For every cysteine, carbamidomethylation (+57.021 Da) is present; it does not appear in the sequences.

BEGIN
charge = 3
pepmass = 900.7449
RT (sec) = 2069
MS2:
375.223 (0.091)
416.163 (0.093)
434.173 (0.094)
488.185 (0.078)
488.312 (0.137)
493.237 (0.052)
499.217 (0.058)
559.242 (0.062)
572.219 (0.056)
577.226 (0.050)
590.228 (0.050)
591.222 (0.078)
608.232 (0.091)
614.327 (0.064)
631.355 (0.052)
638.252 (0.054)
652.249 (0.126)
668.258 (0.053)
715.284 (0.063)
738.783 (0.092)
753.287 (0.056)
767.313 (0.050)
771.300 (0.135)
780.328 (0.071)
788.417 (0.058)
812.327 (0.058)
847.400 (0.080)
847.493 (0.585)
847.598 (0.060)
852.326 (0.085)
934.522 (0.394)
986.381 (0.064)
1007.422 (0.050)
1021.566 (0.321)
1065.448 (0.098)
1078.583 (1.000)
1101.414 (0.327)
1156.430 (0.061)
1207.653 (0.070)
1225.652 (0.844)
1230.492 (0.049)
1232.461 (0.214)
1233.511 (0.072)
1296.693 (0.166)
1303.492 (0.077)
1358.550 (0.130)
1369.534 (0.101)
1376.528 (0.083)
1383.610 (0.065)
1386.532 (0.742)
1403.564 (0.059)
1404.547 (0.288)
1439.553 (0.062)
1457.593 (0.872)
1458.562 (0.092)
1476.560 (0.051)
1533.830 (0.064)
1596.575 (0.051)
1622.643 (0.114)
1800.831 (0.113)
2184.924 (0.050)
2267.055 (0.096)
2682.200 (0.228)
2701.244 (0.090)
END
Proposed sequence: CSSVSSYQSDMATAFGSSPYVIVEK
Chance of being right: 0.99
Could also be: none found
Calculated monoisotopic mass: 2699.2095 Da; Error: +1.3 ppm; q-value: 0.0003; Order taken from the database: S2-V4, Q8-S9, P19-V21, V23-K25
Assignments: y3 at 375.22; y4 at 488.31; y7 at 847.49; y8 at 934.52; y9 at 1021.57; y10 at 1078.58; y11 at 1225.65; y12 at 1296.69; y21 at 2267.06; y24(3+) at 847.40; b4 at 434.17; b6 at 608.23; b7 at 771.30; b9 at 986.38; b10 at 1101.41; b11 at 1232.46; b12 at 1303.49; b13 at 1404.55; b15 at 1622.64; y11-H2O at 1207.65; b4-H2O at 416.16; b6-H2O at 590.23; b7-H2O at 753.29; b13-H2O at 1386.53; b14-H2O at 1457.59; b14-NH3 at 1458.56

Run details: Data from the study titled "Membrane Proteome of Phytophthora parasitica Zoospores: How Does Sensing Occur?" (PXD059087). Source organism: Phytophthora nicotianae. The peptides come from proteins digested with trypsin. Source instrument: timsTOF Pro.